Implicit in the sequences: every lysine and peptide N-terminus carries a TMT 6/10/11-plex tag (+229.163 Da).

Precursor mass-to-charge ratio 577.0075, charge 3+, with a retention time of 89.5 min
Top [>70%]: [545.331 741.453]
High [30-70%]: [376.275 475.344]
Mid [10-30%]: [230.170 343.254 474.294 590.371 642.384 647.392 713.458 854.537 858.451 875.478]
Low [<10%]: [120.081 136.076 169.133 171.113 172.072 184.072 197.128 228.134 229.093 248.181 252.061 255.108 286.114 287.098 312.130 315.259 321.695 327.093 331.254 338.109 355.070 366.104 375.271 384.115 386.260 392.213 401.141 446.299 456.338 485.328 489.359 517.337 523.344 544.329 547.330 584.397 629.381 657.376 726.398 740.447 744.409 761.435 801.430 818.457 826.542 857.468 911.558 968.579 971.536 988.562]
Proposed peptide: LMAPVLGGNGDVK (prob. 99%)
Modifications: only the fixed ones | Formula: C71[13C]8H135N17[15N]2O21S | Error: -0.2 ppm | Protein: Cullin-associated NEDD8-dissociated protein 1 (Cand1, Q9VKY2) | Protein positions: 778-790 | Protein's organism: Drosophila melanogaster
Ion assignments:
PV-CO internal: 169.133
LG internal: 171.113
GN internal: 172.072
PV internal: 197.128
LGG internal: 228.134
GGN internal: 229.093
whole tag: 230.170
GGNG internal: 286.114
NGD internal: 287.098
a1: 315.259
b1: 343.254
y1: 376.275
a2: 446.299
b2: 474.294
y2: 475.344
a3: 517.337
b3: 545.331
y3: 590.371
y4-H2O: 629.381
b4: 642.384
y4: 647.392
a5: 713.458
b5: 741.453
y5-NH3: 744.409
y5: 761.435
y6-NH3: 801.430
y6: 818.457
a6: 826.542
b6: 854.537
y7-H2O: 857.468
y7-NH3: 858.451
y7: 875.478
b7: 911.558
b8: 968.579
y8-NH3: 971.536
y8: 988.562

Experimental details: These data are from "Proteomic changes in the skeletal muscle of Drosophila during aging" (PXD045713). The sample is from Drosophila melanogaster. Experimental condition: run type: fraction series; strain: w1118; material: thorax (skeletal muscle), male; mixed conditions: age 1 week and 8 weeks; fraction: 9. The peptides result from digestion with trypsin. The spectra come from Orbitrap Fusion, and fragmentation was by HCD.